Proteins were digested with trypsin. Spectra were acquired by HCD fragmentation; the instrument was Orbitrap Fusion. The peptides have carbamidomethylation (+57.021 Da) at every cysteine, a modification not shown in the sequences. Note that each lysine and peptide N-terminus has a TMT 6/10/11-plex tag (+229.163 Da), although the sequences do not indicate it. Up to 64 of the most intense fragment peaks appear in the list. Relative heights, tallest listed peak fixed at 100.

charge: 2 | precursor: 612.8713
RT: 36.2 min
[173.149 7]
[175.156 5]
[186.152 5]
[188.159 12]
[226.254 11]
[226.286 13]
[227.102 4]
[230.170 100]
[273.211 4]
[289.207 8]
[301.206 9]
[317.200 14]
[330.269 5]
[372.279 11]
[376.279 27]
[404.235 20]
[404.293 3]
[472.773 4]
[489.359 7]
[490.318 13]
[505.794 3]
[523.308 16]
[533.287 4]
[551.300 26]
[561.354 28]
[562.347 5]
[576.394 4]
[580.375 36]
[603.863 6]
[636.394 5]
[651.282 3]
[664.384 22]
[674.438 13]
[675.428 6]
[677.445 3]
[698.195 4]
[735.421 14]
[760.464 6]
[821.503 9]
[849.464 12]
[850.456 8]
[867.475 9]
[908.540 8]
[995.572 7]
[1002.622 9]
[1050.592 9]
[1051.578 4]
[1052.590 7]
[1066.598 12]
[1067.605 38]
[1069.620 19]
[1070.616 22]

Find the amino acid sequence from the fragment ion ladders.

The precursor at m/z 612.8713, charge 2+, has a neutral mass of 1223.728 Da.

Beginning at water plus a proton (19.018), read the y ions from the C-terminus:
y1 376.279: +357.261 = K(+229.16)
y2 490.318: +114.039 = N
y3 561.354: +71.036 = A
y4 674.438: +113.084 = L/I
y5 821.503: +147.065 = F
y6 908.540: +87.037 = S
From the end of the y ladder to the whole peptide (MH+): 316.20 = S with the terminal +229.16

From the N-terminus, the b series, with one proton (1.007) as its origin:
b1 317.200: +316.193 = S with the terminal +229.16
b2 404.235: +87.035 = S
b3 551.300: +147.065 = F
b4 664.384: +113.084 = L/I
b5 735.421: +71.037 = A
b6 849.464: +114.043 = N
Mass difference, last b ion to MH+ minus H2O: 357.26 = K(+229.16)

Matched peptide: SSFLANK. Calculated mass: 1223.728 Da. These steps cannot tell L from I.

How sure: very high, 99%
Peaks accounted for: y1 (376.279) | y2 (490.318) | y3 (561.354) | y4 (674.438) | y5 (821.503) | y6 (908.540) | b1 (317.200) | b2 (404.235) | b3 (551.300) | b4 (664.384) | b5 (735.421) | b6 (849.464) | b3-H2O (533.287) | a1 (289.207) | a3 (523.308) | a4 (636.394) | precursor-H2O^2+ (603.863) | intact tag (230.170)